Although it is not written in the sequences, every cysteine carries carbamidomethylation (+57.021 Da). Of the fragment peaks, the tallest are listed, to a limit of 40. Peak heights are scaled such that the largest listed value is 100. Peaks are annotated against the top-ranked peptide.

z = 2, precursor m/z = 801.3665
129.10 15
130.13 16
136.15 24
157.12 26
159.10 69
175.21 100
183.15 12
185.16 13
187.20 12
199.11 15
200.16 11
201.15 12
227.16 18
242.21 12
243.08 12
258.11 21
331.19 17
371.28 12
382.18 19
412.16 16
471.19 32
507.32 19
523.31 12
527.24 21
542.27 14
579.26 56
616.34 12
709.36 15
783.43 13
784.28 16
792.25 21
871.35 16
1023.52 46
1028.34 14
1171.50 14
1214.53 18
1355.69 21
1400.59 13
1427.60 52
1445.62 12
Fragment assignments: 175.21 is y1 +R, 1023.52 is y9, 616.34 is y11(2+) +AD(na), 709.36 is y12(2+) +W, 185.16 is b2 +AL, 371.28 is b3 +W, 579.26 is b5 +AD(na), 1427.60 is b13, 507.32 is y4-NH3, 1214.53 is y11-NH3, 1400.59 is y12-NH3, 157.12 is a2 or y1-H2O, 792.25 is precursor-H2O(2+), 136.15 is imm Y, 159.10 is imm W
Putative peptide: ALWADSGIQNAYDR + a sodium ion in place of a proton (+21.982 Da) (site open)
Chance of being right: 0.40

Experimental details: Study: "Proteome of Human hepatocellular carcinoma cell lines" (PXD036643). The sample derives from Homo sapiens. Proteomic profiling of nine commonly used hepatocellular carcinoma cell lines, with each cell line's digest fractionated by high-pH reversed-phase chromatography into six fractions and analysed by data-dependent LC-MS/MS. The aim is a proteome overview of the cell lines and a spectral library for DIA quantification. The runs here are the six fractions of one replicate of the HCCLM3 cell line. The protease here was trypsin. The mass spectrometer used was Q Exactive HF, with HCD as the fragmentation method. The fragment scans are low resolution (about ±0.5 m/z).